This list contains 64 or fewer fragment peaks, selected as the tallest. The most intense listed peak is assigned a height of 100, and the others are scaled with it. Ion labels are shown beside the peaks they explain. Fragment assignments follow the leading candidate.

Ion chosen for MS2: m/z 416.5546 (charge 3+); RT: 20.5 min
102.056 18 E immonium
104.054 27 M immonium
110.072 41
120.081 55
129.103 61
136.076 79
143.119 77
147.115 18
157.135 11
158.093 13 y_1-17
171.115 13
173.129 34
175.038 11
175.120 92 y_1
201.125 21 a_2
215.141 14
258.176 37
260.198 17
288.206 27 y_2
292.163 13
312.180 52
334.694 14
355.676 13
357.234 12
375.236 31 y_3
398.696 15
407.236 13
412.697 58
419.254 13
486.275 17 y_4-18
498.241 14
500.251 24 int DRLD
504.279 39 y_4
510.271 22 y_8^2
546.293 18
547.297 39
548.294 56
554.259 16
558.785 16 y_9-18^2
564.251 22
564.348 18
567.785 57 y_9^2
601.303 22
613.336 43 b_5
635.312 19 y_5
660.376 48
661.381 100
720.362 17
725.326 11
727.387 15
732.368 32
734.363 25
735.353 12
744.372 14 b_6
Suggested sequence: LDRLDMESLR [99%]
Theoretical neutral mass: 1246.6340 Da; Bond coverage: 7 of 9; Order not fixed by the main ion series: R3-D5

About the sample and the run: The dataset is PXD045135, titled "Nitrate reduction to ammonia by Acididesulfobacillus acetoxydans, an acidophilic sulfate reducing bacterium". Taxonomy: Acididesulfobacillus acetoxydans. Cells sonicated, proteins reduced, alkylated, captured by protein aggregation capture, trypsin digested, C8 cleanup; nanoLC EASY-nLC1000 C18 50 min gradient, Orbitrap Exploris 480 DDA, MaxQuant LFQ. Sample conditions: strain: DSM 29876; material: cells; medium: anoxic basal medium with glycerol and yeast extract; time: mid-exponential phase; treatment: nitrate as electron acceptor (20 mM nitrate). Cleavage enzyme: trypsin. The instrument in this experiment was Orbitrap Exploris 480; ions were fragmented by HCD.